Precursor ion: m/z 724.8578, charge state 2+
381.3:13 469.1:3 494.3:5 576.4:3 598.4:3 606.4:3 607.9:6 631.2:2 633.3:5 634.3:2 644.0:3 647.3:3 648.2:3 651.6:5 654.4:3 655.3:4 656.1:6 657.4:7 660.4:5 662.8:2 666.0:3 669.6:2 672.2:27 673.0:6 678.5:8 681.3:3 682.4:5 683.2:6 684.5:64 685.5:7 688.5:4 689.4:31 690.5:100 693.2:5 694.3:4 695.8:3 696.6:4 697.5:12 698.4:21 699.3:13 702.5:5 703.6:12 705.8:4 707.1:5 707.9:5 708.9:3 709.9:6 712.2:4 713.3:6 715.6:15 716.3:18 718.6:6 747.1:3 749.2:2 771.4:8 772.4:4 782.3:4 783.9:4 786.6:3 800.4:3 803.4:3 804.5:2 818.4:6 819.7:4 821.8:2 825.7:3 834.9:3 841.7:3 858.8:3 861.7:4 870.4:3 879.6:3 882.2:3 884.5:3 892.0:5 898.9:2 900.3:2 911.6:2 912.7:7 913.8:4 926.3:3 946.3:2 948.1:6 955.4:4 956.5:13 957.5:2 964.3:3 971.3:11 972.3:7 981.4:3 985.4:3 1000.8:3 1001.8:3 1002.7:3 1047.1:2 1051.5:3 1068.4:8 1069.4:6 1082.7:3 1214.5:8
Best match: AYDQSLNYISFK
Estimated confidence: firm, 99%
Bond coverage: 8 of 11; Organism: Eubacterium limosum
Assigned peaks:
y3: 381.3
y4: 494.3
y5: 657.4
b6-H2O: 660.4
b6: 678.5
y11++: 689.4
parent-H2O++: 715.6
y6: 771.4
y6 13C: 772.4
y7: 884.5
b8: 955.4
y8: 971.3
y8 13C: 972.3
b9-NH3: 1051.5
b9: 1068.4
b9 13C: 1069.4
y10: 1214.5

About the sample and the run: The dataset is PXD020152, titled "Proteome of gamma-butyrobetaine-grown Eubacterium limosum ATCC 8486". Origin (species): Eubacterium limosum. Conditions of this sample: strain: ATCC 8486; genome: CP019962.1; material: cells; treatment: gamma-butyrobetaine as growth substrate; dose: 50 mM; medium: defined anaerobic low salt medium. For digestion, trypsin was used. These spectra were measured on Orbitrap Fusion. Fragment tolerance: 0.5 m/z.